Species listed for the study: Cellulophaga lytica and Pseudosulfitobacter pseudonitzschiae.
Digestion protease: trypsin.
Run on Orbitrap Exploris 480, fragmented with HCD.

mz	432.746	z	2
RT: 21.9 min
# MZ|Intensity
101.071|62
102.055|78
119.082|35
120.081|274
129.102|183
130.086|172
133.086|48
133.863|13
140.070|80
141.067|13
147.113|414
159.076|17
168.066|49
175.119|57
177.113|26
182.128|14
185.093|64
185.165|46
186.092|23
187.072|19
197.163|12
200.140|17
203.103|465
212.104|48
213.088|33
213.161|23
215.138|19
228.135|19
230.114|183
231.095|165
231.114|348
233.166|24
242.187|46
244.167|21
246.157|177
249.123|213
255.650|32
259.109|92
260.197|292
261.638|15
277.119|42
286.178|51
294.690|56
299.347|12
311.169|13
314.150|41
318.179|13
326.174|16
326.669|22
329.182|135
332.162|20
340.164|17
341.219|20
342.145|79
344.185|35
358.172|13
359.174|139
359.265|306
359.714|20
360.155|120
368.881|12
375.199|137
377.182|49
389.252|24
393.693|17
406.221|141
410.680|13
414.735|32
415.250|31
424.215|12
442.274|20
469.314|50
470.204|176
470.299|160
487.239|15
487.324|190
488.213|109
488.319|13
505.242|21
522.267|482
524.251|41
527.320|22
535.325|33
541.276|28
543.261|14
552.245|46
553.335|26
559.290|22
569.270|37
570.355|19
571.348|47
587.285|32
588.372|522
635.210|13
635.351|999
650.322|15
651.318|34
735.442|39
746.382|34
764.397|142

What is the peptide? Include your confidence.
EFTQVLK
Certainty: confident, 99%

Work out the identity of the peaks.
y1: 147.113
y2: 260.197
y3: 359.265
y4: 487.324
y4^2: 244.167
y5: 588.372
y5^2: 294.690
y6: 735.442
b2: 277.119
y1-H2O: 129.102
y1-NH3: 130.086
y2-H2O: 242.187
y4-H2O: 469.314
y4-NH3: 470.299
y5-NH3: 571.348
y5-NH3^2: 286.178
y6-NH3^2: 359.714
b2-H2O: 259.109
b3-H2O: 360.155
b4-H2O: 488.213
b5-H2O: 587.285
a1: 102.055
a2: 249.123
int TQV-H2O: 311.169
int TQV: 329.182
int QVL: 341.219
int FTQ-H2O: 359.174
int FTQ: 377.182
Q immonium: 101.071
F immonium: 120.081
Probably mixed in: TLEFNNK (2+), giving b2 215.138, b3 344.185, y3 375.199, y4 522.267, y6 764.397